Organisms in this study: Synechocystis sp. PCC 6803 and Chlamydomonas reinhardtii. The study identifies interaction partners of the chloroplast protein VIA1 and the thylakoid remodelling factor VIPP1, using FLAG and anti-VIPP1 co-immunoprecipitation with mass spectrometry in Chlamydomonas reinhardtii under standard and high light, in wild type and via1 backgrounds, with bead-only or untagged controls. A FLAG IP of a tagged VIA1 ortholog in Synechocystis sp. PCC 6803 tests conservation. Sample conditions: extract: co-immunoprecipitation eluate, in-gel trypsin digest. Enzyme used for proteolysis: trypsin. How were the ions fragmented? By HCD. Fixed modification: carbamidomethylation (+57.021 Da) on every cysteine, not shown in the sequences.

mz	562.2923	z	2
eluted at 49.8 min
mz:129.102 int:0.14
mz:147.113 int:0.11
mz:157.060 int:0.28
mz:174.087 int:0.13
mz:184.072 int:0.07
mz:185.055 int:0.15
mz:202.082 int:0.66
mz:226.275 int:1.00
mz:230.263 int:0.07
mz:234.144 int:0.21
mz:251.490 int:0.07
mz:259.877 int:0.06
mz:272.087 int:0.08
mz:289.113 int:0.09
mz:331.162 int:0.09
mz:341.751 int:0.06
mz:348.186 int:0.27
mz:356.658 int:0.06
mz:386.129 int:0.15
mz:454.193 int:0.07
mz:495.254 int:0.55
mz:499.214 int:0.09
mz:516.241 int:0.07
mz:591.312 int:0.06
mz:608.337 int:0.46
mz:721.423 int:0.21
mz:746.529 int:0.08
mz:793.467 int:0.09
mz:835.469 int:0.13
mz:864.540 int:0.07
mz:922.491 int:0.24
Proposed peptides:
- SNSNLIFNSK [0.99]
Modified residues: none
Theoretical neutral mass: 1122.5669 Da
Matched intensity: 68%
Bond coverage: 8 of 9
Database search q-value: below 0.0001
Protein's organism: Chlamydomonas reinhardtii
Order not fixed by the main ion series: S1-N2
Peak annotations: y1-H2O 129.10, y1 147.11, a2 174.09, b2-H2O 184.07, b2-NH3 185.06, b2 202.08, y2 234.14, b3-NH3 272.09, b3 289.11, y3-NH3 331.16, y3 348.19, b4-NH3 386.13, y4 495.25, b5-NH3 499.21, b5 516.24, y5-NH3 591.31, y5 608.34, y6 721.42, y7 835.47, y8 922.49